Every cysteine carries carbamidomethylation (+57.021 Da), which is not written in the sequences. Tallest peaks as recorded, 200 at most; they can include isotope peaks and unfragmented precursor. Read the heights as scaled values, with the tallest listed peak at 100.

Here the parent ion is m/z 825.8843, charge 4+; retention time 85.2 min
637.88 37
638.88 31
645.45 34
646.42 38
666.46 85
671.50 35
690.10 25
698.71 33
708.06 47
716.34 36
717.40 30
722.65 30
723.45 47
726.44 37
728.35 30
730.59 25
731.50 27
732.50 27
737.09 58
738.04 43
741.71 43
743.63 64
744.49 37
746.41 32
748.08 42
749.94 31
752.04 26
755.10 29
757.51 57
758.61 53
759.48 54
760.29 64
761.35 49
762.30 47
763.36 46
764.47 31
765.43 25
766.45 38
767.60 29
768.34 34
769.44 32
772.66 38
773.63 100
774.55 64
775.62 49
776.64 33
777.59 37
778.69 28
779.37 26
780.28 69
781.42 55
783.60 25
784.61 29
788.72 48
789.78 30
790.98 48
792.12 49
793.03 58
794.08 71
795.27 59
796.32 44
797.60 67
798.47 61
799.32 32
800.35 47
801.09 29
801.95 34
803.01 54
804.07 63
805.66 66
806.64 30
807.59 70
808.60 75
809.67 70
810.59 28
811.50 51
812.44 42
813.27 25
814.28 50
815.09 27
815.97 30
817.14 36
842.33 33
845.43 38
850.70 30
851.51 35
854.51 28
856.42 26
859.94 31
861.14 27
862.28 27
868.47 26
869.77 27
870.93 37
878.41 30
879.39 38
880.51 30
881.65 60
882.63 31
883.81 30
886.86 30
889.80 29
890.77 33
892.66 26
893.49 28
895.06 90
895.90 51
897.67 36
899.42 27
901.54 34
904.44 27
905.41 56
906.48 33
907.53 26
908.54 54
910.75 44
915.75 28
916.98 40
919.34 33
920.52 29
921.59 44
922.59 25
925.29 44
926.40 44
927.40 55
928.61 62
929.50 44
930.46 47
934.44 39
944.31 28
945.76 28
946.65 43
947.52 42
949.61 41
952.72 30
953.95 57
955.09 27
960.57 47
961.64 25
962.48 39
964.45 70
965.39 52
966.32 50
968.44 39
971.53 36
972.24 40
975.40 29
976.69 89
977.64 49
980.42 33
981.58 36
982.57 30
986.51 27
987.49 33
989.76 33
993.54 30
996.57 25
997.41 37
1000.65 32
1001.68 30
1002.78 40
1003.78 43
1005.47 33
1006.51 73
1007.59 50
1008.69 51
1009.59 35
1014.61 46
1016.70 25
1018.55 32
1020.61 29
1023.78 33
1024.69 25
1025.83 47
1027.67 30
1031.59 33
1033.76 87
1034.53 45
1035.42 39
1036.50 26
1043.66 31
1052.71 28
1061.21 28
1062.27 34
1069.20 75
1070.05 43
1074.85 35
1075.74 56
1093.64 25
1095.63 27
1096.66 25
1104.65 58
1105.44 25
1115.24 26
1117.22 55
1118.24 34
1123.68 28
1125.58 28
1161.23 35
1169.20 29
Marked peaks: y8 at 1005.47, y20^2+ at 1169.20, b6 at 780.28, b8 at 964.45, b15^2+ at 878.41, b8 isotope at 965.39
Proposed sequence: EMEENFALEAANYQDTIGRLQDEIQNMK
Match confidence: 99%
PTMs: none | Formula: C139H218N38O51S2 | Calculated monoisotopic mass: 3299.5075 Da | Error: +0.2 ppm | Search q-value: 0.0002 | From protein: Vimentin (Vim, P20152)

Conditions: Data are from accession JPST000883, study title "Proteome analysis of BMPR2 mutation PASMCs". Source organism: Mus musculus. Experimental condition: material: pulmonary artery smooth muscle cells; genotype: BMPR2 mutant, PERK conditional knockout; treatment: hypoxia. The sample was digested using trypsin. Instrument = Orbitrap Fusion ETD. The fragment scans are low resolution (about ±0.5 m/z).